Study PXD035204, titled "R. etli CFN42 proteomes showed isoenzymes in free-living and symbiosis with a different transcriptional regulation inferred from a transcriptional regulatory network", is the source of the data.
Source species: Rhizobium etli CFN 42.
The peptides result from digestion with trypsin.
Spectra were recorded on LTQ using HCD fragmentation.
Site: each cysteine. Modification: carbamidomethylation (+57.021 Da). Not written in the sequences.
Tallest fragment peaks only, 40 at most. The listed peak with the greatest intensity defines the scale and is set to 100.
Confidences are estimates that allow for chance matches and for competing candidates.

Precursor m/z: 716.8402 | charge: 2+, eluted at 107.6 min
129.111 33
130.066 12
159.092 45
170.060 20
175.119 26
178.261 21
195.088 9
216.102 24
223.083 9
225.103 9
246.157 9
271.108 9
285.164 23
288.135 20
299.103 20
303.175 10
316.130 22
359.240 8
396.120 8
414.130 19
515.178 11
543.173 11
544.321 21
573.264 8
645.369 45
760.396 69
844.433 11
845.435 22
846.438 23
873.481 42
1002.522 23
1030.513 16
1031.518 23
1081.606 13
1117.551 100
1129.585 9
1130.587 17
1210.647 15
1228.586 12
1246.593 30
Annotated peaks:
y1 175.119
y2 246.157
y3 359.240
y5 544.321
y6 645.369
y7 760.396
y8 873.481
y9 1002.522
y10 1117.551
y11 1246.593
b2 316.130
y11-18 1228.586
b3-17 414.130
b4-17 543.173
a2 288.135
immonium W 159.092
Call: WEN[Deamidated]ELDTGQLAR (prob. 0.99)
Formula: C61H93N17O23; Calculated mass: 1431.6630 Da; Share of listed intensity explained: 57%; Neutral mass: 1431.666 Da; Order taken from the database: G8-Q9